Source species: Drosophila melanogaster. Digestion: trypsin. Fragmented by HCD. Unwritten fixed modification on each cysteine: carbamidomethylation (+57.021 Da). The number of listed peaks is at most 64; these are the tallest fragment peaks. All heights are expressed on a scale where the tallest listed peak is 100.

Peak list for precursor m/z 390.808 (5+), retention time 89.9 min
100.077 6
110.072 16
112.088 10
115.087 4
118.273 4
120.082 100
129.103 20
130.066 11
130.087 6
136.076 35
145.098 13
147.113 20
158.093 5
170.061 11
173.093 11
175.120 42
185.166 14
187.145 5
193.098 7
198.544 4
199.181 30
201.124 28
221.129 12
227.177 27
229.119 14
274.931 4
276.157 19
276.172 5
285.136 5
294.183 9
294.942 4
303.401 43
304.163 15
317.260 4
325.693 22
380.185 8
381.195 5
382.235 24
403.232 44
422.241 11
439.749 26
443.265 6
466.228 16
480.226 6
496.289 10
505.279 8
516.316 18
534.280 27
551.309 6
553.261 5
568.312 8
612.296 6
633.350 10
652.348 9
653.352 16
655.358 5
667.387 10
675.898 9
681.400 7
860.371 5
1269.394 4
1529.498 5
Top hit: ATFHKDCVIDLVGYRR
Estimated probability: 99%
Modifications: only the fixed ones | Cleavages seen: 8 of 15 | Source protein: 2-oxoglutarate dehydrogenase, mitochondrial (Ogdh1, A8JNU6) | Protein positions: 489-504 | Neutral mass: 1949.004 Da
Peak assignments: imm H 110.072; imm R-NH3 112.088; imm F 120.082; imm Y 136.076; a2 145.098; y1-NH3 158.093; b2 173.093; y1 175.120; int(ID-CO) 201.124; int(ID) 229.119; y4^2 276.157; int(FH) 285.136; y5^2 325.693; y6^2 382.235; y7^2 439.749; b8^2 480.226; y8^2 496.289; y4-NH3 534.280; y4 551.309; y5-NH3 633.350; b7 860.371